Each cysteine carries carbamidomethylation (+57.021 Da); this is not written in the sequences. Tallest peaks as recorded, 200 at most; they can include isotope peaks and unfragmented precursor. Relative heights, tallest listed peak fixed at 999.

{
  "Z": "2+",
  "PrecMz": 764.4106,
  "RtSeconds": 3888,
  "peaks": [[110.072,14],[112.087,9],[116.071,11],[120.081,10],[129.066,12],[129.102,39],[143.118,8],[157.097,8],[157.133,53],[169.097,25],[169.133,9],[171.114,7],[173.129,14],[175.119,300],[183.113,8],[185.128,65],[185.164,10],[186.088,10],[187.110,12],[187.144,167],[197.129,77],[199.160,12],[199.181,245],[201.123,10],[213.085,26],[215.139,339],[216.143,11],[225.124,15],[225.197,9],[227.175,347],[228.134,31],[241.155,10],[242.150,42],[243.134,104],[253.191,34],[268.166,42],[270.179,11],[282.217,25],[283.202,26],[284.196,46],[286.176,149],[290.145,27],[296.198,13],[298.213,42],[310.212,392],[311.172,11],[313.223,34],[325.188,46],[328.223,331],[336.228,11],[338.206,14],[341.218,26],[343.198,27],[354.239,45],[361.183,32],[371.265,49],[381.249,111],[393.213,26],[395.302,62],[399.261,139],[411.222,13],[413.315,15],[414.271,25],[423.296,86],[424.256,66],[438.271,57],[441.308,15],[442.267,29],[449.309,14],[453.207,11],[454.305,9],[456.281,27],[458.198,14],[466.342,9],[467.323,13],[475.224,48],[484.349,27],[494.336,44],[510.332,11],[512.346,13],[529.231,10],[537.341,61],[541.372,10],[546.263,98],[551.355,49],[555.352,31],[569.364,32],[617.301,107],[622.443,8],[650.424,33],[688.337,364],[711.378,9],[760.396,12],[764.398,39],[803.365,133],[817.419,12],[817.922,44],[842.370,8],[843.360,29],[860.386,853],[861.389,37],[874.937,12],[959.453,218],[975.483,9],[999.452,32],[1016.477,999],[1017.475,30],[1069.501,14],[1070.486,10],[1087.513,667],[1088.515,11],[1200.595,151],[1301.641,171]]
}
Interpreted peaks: y(1) at 175.119, y(2) at 290.145, y(3) at 361.183, y(4) at 475.224, y(5) at 546.263, y(6) at 617.301, y(7) at 688.337, y(8) at 803.365, y(9) at 860.386, y(10) at 959.453, y(11) at 1016.477, y(12) at 1087.513, y(13) at 1200.595, y(14) at 1301.641, b(2) at 227.175, b(3) at 328.223, b(4) at 441.308, b(5) at 512.346, b(6) at 569.364, y(4)-NH3 at 458.198, y(5)-NH3 at 529.231, y(9)-H2O at 842.370, y(9)-NH3 at 843.360, y(11)-NH3 at 999.452, y(12)-H2O at 1069.501, y(12)-NH3 at 1070.486, b(3)-H2O at 310.212, b(4)-H2O at 423.296, b(5)-H2O at 494.336, b(6)-H2O at 551.355, b(7)-H2O at 650.424, a(2) at 199.181, a(4) at 413.315, a(5) at 484.349, a(6) at 541.372, int(AG) at 129.066, int(GV-CO) at 129.102, int(GV) at 157.097, int(LA-CO) at 157.133, int(LA) at 185.128, int(AN) at 186.088, int(LT-CO) at 187.144, int(LT-H2O) at 197.129, int(LT) at 215.139, int(AGV) at 228.134, int(LAG) at 242.150, int(TLA-H2O) at 268.166, int(TLA) at 286.176, int(LAGV) at 341.218, int(TLAG) at 343.198, int(LTLA) at 399.261, immonium R-NH3 at 112.087, int(LT) iso1 at 216.143, y(9) iso1 at 861.389, y(11) iso1 at 1017.475, y(12) iso1 at 1088.515
Suggested sequence: LLTLAGVGDAAANADR (confidence 99%)
Modified residues: none
Theoretical neutral mass: 1526.8053 Da
Precursor error: +0.9 ppm
Share of listed intensity explained: 83%
Bond coverage: 14 of 15
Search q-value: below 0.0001

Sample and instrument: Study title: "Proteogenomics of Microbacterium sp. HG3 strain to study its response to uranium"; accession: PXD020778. The sample originates from Microbacterium sp. Experimental condition: strain: HG3. Digestion of the proteins employed trypsin. Which instrument? Q Exactive HF.